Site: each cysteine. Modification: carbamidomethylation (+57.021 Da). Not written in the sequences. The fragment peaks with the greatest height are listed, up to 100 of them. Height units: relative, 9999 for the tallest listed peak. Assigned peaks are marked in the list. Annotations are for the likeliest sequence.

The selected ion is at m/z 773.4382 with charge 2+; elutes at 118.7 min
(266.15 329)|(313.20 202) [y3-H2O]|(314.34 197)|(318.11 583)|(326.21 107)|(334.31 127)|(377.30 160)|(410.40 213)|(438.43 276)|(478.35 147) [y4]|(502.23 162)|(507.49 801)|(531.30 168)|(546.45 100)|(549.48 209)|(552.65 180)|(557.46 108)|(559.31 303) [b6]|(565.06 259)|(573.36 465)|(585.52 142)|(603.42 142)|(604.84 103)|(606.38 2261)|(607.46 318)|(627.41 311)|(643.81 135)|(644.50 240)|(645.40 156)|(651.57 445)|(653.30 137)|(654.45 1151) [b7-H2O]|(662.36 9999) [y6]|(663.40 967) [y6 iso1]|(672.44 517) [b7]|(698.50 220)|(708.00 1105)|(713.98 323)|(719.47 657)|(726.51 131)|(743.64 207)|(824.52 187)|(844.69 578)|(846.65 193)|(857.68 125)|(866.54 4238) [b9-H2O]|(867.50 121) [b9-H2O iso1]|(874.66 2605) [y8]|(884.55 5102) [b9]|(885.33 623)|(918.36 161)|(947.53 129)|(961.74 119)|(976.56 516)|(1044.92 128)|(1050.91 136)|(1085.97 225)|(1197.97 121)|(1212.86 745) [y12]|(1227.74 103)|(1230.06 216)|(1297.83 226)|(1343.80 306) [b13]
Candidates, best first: {"FSVPAGIVIPSFQAL": "99%"}
Modifications: none
Formula: C75H116N16O19
Precursor mass error: +1.0 ppm
Share of listed intensity explained: 63%
Protein: Apolipoprotein B-100 (APOB, P04114)
Protein positions: 3869-3883
Taxon: Homo sapiens
Observed mass: 1544.862 Da
Peptide ends: one end was not made by the enzyme

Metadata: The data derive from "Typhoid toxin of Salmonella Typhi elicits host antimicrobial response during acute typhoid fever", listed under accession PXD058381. Organism of origin: Homo sapiens. Plasma immunodepleted of 14 abundant proteins (MARS-14), acetone precipitated, S-Trap trypsin digestion; nanoLC (125 min gradient, C18) on Orbitrap Elite, label-free quantification with MaxQuant. Sample conditions: material: blood plasma, immunodepleted of 14 abundant proteins. Digestion was done with trypsin. Fragmentation by CID; spectra measured on LTQ Orbitrap Elite. Fragment tolerance: 0.5 m/z.